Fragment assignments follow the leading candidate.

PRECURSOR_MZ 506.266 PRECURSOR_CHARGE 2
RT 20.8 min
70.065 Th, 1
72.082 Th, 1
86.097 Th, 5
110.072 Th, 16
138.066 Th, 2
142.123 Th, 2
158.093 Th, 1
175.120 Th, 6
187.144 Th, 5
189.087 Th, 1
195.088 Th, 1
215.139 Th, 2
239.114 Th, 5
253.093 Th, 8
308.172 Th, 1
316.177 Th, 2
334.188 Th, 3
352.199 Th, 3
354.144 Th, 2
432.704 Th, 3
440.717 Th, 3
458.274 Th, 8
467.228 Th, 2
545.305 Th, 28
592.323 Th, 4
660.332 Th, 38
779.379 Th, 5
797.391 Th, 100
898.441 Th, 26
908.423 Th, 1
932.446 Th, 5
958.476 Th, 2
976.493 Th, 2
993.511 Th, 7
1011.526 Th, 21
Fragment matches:
175.120  y1 +R
458.274  y4 +PSV
545.305  y5 +S
660.332  y6 +D
797.391  y7 +H
898.441  y8 +T
215.139  b2 +LT
352.199  b3 +H
467.228  b4 +D
158.093  y1-NH3
779.379  y7-H2O
440.717  y8-H2O^2
334.188  b3-H2O
187.144  a2
1011.526  precursor
239.114  internal TH
253.093  internal HD
354.144  internal THD
70.065  Imm-P
72.082  Imm-V
86.097  Imm-L/I
110.072  Imm-H
ID: LTHDSPSVR
Posterior probability: 99%
PTMs: none
Monoisotopic mass: 1010.5145 Da
Intensity explained: 90%
Bond coverage: 6 of 8
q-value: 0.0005
Protein match: U1 small nuclear ribonucleoprotein C (SNRPC, P09234)
Residues: 13-21
Neutral mass: 1010.517 Da
Residues the ladder does not order: P6-V8

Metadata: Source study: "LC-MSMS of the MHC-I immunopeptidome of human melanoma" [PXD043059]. Species sampled: Homo sapiens. Conditions of this sample: extract: MHC class I immunoprecipitated peptides. Note that the peptides were measured with no protease digestion. Spectra from orbitrap.